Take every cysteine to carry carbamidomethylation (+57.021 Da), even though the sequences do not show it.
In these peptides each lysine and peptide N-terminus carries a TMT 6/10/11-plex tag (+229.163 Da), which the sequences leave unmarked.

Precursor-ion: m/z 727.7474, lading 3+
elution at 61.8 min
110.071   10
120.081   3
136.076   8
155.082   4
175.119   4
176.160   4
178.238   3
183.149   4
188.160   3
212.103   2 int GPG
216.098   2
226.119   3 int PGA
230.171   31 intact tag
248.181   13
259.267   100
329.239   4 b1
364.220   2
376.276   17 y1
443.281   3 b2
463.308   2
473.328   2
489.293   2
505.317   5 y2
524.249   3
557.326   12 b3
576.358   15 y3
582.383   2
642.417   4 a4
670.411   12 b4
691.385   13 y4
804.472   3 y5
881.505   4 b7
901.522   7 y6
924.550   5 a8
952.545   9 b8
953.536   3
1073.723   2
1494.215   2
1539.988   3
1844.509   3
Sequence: VNNIGPGAINTPIN[Deamidated]AEK [99%]
Mods: deamidation on N14; Molecular formula: C90[13C]8H163N23[15N]2O30; Calculated monoisotopic mass: 2180.2207 Da; Precursor error: -0.1 ppm; Share of listed intensity explained: 45%; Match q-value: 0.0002; Source protein: Glucose 1-dehydrogenase (gdh, P12310); Observed mass: 2180.220 Da

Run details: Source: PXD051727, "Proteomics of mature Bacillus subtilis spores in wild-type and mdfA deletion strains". Organism(s): Bacillus subtilis PY79. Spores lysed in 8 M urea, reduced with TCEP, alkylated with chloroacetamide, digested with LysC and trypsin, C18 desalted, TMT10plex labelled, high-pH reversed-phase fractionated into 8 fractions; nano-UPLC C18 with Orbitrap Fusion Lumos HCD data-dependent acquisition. The sample: strain: PY79; material: mature spores; extract: high pH reversed-phase peptide fraction; fraction: 4. enzyme=trypsin.